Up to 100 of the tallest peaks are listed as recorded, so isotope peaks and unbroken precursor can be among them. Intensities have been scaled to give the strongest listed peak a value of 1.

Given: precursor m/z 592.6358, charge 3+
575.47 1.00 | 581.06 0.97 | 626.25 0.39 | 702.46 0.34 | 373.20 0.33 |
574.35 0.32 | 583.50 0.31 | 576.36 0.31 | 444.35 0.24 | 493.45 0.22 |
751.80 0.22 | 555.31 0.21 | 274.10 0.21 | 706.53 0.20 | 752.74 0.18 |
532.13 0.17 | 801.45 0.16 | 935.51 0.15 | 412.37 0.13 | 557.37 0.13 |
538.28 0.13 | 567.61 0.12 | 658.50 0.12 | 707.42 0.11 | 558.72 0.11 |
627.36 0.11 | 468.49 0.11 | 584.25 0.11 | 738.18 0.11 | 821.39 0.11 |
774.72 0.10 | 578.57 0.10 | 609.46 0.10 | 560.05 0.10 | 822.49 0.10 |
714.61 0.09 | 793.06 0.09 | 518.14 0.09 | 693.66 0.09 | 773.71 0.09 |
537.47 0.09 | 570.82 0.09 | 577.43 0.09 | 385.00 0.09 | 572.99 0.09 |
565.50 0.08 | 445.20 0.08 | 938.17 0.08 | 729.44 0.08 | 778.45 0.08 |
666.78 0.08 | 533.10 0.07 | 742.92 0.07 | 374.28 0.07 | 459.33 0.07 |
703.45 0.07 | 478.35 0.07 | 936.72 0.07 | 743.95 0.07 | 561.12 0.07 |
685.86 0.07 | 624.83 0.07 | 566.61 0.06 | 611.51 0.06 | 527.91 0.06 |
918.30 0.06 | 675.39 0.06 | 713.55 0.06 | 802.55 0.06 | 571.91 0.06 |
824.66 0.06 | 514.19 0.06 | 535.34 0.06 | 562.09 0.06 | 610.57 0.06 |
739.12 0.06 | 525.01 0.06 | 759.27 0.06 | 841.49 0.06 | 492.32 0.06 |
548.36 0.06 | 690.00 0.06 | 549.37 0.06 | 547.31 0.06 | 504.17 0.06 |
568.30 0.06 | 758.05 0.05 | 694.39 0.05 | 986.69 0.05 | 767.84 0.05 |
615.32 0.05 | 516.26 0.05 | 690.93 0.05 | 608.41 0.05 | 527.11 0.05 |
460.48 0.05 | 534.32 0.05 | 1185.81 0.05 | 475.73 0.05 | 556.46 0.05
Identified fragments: y10^2+ = 575.47; b6 = 626.25; b13^2+ = 702.46; y3 = 373.20; y5-NH3 = 574.35; y4 = 444.35; b14^2+ = 751.80; b5 = 555.31; y2 = 274.10; y6 = 706.53; y9^2+ = 532.13; b15^2+ = 801.45; y8 = 935.51; b8-H2O^2+ = 412.37; b5-NH3 = 538.28; y6 iso1 = 707.42; b6 iso1 = 627.36; y8^2+ = 468.49; b11-H2O^2+ = 584.25; y7 = 821.39; y4 iso1 = 445.20; y3 iso1 = 374.28; y11^2+ = 611.51; b7 = 713.55; y15^2+ = 824.66; b8 = 841.49; y14^2+ = 767.84; b6-H2O = 608.41; b5 iso1 = 556.46
Likeliest peptide: QIVDVASQNDDFAVVR
Chance of being right: 99%
Molecular formula: C76H122N22O27
Neutral mass: 1774.886 Da

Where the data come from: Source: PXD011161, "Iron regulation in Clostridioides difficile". organism=Clostridioides difficile 050-P50-2011. Recorded for this sample: material: cells (cytoplasmic proteome); genotype: wild type; treatment: low iron; dose: 0.2 µM iron; time: exponential growth phase; medium: Clostridium difficile minimal medium (CDMM). Protease: trypsin. Acquisition details: instrument LTQ Orbitrap Elite, fragmentation CID. Fragments were measured at unit resolution, so match them within 0.5 m/z.